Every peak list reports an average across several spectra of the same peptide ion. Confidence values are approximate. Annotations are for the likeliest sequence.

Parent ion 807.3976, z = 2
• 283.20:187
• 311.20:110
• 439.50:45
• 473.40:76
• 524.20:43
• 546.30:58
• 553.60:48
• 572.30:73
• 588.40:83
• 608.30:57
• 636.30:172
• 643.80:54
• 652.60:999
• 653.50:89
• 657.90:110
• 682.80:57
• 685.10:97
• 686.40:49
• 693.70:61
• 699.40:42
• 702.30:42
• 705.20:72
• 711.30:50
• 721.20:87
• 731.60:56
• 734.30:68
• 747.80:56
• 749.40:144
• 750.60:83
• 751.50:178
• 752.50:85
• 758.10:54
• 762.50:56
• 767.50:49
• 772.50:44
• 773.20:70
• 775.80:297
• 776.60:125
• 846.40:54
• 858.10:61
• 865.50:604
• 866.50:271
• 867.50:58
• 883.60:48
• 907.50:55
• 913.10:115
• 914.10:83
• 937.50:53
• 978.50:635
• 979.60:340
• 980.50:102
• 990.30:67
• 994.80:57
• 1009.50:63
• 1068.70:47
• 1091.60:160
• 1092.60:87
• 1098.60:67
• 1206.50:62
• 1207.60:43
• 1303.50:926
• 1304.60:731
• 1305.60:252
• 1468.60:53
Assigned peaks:
  473.40 y4
  588.40 y5
  751.50 y6
  865.50 y7
  978.50 y8
  1091.60 y9
  546.30 y9 2+
  1303.50 y11
  652.60 y11 2+
  311.20 b2
  636.30 b5
  749.40 b6
  846.40 b7-NH3
  1009.50 b8-NH3
  283.20 a2
  608.30 a5
  750.60 b6 isotope
  752.50 y6 isotope
  866.50 y7 isotope
  979.60 y8 isotope
  1092.60 y9 isotope
  1304.60 y11 isotope
Candidate sequences:
#1 M[Oxidation]YPDILNYDQVVK (99%)
Mods: oxidation on M1
Calculated monoisotopic mass: 1612.7807 Da
Intensity explained: 66%
Backbone bonds with an ion: 7 of 12
From protein: Anaerobic ribonucleoside-triphosphate reductase (nrdD, P28903)
Residues: 361-373
Species: Escherichia coli

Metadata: The analysed material came from Escherichia coli. Precursors were fragmented using CID. Low-resolution MS/MS; allow 0.5 m/z on fragment masses.